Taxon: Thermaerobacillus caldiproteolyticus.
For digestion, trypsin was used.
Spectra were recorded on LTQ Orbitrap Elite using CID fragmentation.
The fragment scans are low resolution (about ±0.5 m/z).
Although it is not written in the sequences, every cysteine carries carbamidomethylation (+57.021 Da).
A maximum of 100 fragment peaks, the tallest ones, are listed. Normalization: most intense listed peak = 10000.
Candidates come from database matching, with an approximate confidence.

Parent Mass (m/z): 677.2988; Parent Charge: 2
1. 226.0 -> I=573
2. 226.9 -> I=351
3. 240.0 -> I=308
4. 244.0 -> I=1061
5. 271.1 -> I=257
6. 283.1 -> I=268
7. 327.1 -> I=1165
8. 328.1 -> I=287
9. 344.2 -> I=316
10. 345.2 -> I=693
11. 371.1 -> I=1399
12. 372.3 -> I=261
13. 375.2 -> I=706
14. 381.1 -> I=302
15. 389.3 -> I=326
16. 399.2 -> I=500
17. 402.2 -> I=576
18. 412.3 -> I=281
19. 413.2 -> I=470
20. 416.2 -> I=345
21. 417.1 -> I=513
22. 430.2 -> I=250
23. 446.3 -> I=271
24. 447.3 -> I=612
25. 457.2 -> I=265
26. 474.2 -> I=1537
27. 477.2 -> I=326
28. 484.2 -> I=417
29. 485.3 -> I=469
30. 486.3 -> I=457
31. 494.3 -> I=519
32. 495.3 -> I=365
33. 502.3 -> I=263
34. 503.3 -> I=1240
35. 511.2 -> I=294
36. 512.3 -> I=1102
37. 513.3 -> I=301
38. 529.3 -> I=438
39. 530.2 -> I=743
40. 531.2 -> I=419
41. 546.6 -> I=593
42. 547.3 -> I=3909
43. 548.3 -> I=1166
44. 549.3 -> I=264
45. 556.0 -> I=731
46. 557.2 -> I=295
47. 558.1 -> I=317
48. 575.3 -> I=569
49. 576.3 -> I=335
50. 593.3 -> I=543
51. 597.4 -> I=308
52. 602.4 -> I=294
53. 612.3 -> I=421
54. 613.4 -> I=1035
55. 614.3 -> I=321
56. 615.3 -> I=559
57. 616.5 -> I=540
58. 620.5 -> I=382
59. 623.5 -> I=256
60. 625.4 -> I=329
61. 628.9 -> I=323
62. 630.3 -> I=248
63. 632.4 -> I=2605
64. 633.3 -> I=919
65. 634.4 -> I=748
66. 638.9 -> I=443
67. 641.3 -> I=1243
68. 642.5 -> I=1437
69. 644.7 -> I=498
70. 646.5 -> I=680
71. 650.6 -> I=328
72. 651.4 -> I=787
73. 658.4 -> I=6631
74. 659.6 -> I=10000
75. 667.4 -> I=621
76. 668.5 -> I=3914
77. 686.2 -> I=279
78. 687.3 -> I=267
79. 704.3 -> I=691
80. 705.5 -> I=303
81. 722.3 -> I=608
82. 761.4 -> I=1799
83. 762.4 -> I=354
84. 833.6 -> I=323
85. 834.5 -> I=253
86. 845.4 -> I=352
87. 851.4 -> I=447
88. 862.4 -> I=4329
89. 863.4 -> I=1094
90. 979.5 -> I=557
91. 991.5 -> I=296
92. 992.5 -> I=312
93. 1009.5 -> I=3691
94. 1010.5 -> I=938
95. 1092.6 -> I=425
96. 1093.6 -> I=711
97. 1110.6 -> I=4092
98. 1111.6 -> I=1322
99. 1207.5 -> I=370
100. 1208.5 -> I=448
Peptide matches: {"NETFTEEQNNK": 0.99}
Monoisotopic mass: 1352.5844 Da
Mass error: -1.0 ppm
Explained intensity: 43%
Bonds covered: 8 of 10
Source protein: DNA-directed RNA polymerase subunit beta' (rpoC, A0A7V9Z9X7)
Location: 546-556
Taxon: Thermaerobacillus caldiproteolyticus
Neutral mass: 1352.583 Da
Fragment matches:
375.2  y3+
503.3  y4+
632.4  y5+
761.4  y6+
862.4  y7+
1009.5  y8+
1110.6  y9+
244.0  b2+
345.2  b3+
593.3  b5+
722.3  b6+
851.4  b7+
979.5  b8+
1207.5  b10+
485.3  y4-H2O+
615.3  y5-NH3+
845.4  y7-NH3+
991.5  y8-H2O+
992.5  y8-NH3+
1092.6  y9-H2O+
226.0  b2-H2O+
327.1  b3-H2O+
474.2  b4-H2O+
575.3  b5-H2O+
704.3  b6-H2O+
668.5  precursor-H2O++
633.3  y5+ M+1
705.5  b6-H2O+ M+1
762.4  y6+ M+1
863.4  y7+ M+1
1010.5  y8+ M+1
1111.6  y9+ M+1